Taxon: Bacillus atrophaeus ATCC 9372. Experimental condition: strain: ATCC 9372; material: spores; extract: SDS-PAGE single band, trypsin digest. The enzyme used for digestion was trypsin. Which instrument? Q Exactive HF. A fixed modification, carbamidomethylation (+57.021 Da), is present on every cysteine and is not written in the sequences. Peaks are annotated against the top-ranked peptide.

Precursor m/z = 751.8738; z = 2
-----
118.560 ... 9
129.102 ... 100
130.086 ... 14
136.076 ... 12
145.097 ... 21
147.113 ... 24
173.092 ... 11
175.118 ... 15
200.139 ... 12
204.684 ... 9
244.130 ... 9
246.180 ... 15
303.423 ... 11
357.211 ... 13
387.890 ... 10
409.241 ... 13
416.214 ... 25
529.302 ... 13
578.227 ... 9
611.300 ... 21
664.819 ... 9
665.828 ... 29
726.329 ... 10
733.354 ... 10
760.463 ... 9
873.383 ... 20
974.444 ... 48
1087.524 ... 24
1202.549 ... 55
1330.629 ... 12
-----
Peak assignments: {"y1-H2O": 129.10, "y10": 1202.55, "y8": 974.44, "y11++": 665.83, "b4": 416.21, "y1": 147.11, "y9": 1087.52, "a2": 145.10, "y5": 611.30, "y7": 873.38, "y2": 246.18, "y1-NH3": 130.09, "b5": 529.30, "y3": 409.24, "int(KDI)": 357.21, "int(AK)": 200.14, "Imm-Y": 136.08, "y11": 1330.63, "b2": 173.09, "y6": 726.33, "int(KD)": 244.13}
Candidate sequences:
1. TAKDITFDSDYVK, 99%
Molecular formula: C67H103N15O24; Theoretical neutral mass: 1501.7300 Da; Precursor mass error: +2.0 ppm; Bond coverage: 10 of 12; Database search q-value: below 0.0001